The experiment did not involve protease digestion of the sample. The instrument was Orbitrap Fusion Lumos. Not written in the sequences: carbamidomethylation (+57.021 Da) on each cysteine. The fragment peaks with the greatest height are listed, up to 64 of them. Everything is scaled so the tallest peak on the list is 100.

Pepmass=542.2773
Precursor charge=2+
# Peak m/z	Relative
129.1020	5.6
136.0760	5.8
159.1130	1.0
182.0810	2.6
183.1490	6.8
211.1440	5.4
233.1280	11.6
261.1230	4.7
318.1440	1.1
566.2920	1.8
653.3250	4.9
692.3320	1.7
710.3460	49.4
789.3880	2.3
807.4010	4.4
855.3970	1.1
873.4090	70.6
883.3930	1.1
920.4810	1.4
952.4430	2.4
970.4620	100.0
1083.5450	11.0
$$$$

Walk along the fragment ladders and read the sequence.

With a charge of 2+, the precursor at m/z 542.2773 amounts to 1082.540 Da as a neutral molecule.

y ladder, starting at 19.018 for water plus a proton, read from the C-terminus:
y1 182.0810: +163.0632 = Y
y 566.2920: +384.2110 = a gap (residues unknown)
y 653.3250: +87.0330 = S
y 710.3460: +57.0210 = G
y 873.4090: +163.0630 = Y
y 970.4620: +97.0530 = P
Subtract the last y ion from the whole peptide (MH+): 113.09 = L/I

Result: LPYGS[384.2110 Da]Y, incomplete where a mass is shown. Leu and Ile weigh the same, so both are written L.

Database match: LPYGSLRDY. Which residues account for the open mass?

The gap of 384.2110 is LRD, calculated 384.212.
Its calculated mass is 1082.540 Da, and the precursor gives 1082.540.

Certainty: almost certain, 99%
Fragment matches: {"y8": 970.46, "y7": 873.41, "y6": 710.35, "internal-PY-CO": 233.13, "prec": 1083.55, "a2": 183.15, "imm Y": 136.08, "b2": 211.14, "y5": 653.33, "internal-PY": 261.12, "y1": 182.08, "y8-H2O": 952.44, "y4": 566.29, "y6-H2O": 692.33, "internal-PYG": 318.14, "y7-H2O": 855.40}